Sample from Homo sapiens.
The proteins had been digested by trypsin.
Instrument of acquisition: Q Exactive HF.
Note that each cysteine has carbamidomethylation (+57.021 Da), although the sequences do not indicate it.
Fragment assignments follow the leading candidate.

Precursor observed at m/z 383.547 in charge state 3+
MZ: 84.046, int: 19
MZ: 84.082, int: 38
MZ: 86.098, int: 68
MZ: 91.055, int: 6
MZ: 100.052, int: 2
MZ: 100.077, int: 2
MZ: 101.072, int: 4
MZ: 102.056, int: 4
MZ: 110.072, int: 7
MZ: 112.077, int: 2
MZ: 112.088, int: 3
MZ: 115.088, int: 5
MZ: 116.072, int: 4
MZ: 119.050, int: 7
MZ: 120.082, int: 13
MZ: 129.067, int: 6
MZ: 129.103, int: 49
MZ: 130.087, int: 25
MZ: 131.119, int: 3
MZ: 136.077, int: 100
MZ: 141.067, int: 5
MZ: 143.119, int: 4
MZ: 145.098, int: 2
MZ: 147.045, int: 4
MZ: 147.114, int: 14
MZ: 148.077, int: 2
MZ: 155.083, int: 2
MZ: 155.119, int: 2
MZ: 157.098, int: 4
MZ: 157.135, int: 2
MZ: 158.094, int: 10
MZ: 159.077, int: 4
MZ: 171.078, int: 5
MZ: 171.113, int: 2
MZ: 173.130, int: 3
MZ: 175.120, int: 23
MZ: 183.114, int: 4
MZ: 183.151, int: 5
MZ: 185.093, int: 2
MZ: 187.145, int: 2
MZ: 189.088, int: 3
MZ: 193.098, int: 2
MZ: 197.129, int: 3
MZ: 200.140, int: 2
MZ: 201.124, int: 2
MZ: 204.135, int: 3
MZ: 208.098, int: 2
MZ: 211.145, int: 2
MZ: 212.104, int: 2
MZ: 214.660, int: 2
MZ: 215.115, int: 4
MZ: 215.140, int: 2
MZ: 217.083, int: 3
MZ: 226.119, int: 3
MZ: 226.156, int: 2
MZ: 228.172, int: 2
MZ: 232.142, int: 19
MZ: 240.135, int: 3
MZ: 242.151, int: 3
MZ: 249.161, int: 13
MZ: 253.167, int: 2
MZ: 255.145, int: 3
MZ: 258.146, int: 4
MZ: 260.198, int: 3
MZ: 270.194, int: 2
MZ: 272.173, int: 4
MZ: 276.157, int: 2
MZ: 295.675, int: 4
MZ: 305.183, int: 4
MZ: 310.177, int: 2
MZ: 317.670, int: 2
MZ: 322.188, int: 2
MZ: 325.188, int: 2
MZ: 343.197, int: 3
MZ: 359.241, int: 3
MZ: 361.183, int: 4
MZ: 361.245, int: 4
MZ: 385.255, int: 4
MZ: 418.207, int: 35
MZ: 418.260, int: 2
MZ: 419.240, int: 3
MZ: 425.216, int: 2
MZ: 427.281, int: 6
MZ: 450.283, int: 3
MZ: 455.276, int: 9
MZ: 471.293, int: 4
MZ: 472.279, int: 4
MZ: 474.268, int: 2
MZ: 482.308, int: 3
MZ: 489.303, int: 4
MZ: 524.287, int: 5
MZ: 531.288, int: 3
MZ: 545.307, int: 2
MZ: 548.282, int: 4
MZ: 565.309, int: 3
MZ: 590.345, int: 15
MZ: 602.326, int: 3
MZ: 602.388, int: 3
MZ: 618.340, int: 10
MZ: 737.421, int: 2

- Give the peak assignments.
  y1 +R at 175.120, y2 +G at 232.142, y3 +E at 361.183, y4 +G at 418.207, y5 +I at 531.288, b2 +LR at 270.194, b5 +GGA at 455.276, b6 +Y at 618.340, y1-NH3 at 158.094, y2-NH3 at 215.115, b2-NH3 at 253.167, a5 at 427.281, a6 at 590.345, imm(E-H2O) at 84.046, imm(L/I) at 86.098, imm(E) at 102.056, imm(R-NH3) at 112.088, imm(Y) at 136.077

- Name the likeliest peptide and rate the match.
  LRGGAYIGEGR
Reliability: 99%

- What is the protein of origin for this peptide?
  Lysyl oxidase homolog 2 (LOXL2, Q9Y4K0), residues 328 to 338.

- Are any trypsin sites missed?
  1; cleavage was missed after R2.

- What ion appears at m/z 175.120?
  It is y1 at m/z 175.120: the last residue (R), charge 1+.